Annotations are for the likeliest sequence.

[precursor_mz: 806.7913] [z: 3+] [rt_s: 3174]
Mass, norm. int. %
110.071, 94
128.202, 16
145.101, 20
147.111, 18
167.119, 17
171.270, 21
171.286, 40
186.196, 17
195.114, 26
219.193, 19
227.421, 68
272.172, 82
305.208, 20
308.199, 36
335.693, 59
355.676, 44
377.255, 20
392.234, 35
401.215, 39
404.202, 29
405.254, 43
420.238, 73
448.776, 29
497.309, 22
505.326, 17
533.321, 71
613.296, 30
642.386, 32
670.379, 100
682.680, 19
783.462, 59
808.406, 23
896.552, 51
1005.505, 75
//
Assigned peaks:
272.172 y2
401.215 y3
613.296 y5
355.676 y6++
404.202 y7++
1005.505 y9
420.238 b1
533.321 b2
670.379 b3
335.693 b3++
783.462 b4
392.234 b4++
896.552 b5
448.776 b5++
497.309 b6++
505.326 a2
642.386 a3
167.119 int PP-CO
195.114 int PP
110.071 H immonium
Leading candidate: [iTRAQ8plex]-DLHILPPPLIPTPPPDEPR
ID confidence: very strong
Modified residues: an iTRAQ 8-plex tag on the N-terminus
Protein match: Sorting nexin-15 (SNX15, G1DGB1)
Position in protein: 137-155
Species: Capra hircus

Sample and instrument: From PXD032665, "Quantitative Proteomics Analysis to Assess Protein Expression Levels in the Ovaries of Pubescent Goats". The analysed material came from Capra hircus. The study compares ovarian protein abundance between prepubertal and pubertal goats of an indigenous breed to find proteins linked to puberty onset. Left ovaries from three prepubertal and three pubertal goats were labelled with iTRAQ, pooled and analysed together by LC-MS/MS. Conditions of this sample: strain: Anhui white goat; material: ovary; itraq mix: prepubertal and pubertal ovaries. Proteins were digested with trypsin. Instrument of acquisition: Q Exactive HF.